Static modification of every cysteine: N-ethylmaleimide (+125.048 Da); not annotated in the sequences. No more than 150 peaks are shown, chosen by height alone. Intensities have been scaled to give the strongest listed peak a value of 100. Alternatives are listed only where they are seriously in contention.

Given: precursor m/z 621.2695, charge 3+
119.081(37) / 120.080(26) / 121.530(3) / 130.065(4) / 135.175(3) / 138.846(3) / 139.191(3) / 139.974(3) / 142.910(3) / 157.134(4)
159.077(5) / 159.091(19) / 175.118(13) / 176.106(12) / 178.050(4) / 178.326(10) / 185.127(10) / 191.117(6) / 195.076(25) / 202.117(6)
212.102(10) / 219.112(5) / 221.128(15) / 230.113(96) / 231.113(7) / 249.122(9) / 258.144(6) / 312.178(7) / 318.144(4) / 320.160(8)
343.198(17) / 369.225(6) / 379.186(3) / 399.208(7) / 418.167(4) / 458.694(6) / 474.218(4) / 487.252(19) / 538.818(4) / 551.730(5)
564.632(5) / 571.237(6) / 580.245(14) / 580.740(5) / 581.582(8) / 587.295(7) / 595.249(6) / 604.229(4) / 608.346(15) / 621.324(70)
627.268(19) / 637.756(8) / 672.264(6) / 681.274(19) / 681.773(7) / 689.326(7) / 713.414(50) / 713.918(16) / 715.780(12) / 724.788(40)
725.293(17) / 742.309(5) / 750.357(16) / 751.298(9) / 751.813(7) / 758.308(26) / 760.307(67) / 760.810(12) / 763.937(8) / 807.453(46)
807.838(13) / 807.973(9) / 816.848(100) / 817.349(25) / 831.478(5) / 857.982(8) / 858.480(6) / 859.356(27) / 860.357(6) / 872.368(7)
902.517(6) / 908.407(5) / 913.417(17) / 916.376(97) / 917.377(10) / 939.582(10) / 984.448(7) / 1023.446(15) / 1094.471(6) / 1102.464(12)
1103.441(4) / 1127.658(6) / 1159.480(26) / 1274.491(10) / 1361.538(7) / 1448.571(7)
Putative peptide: TQLASSDGWGTMCSHR
Conf.: very high, 99%
Modified residues: only the fixed ones | Molecular formula: C76H116N24O27S2 | Precursor mass error: -0.9 ppm | Intensity explained: 56% | Bonds covered: 14 of 15 | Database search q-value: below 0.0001 | Precursor neutral mass: 1860.787 Da | Order not fixed by the main ion series: T1-Q2
Peaks accounted for: internal LA-CO 157.134; internal AS 159.077; Imm-W 159.091; y1 175.118; internal LA 185.127; a2 202.117; b2-H2O 212.102; b2 230.113; y2 312.178; b3 343.198; y3 399.208; y7²⁺ 458.694; y8²⁺ 551.730; y9-H2O²⁺ 571.237; y9²⁺ 580.245; y4 627.268; y10²⁺ 637.756; y11-H2O²⁺ 672.264; y11²⁺ 681.274; y11²⁺ isotope 681.773; y12-H2O²⁺ 715.780; y12²⁺ 724.788; y12²⁺ isotope 725.293; y13-H2O²⁺ 751.298; y5 758.308; y13²⁺ 760.307; y13²⁺ isotope 760.810; y14-H2O²⁺ 807.838; y14²⁺ 816.848; y14²⁺ isotope 817.349; y6 859.356; y6 isotope 860.357; y15-NH3²⁺ 872.368; y7 916.376; y7 isotope 917.377; y8 1102.464; y9 1159.480; y11 1361.538; y12 1448.571

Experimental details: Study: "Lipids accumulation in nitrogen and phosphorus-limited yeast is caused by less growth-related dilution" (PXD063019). Organisms in this study: Yarrowia lipolytica and Rhodotorula toruloides. Digest: trypsin. Method used for fragmentation: HCD.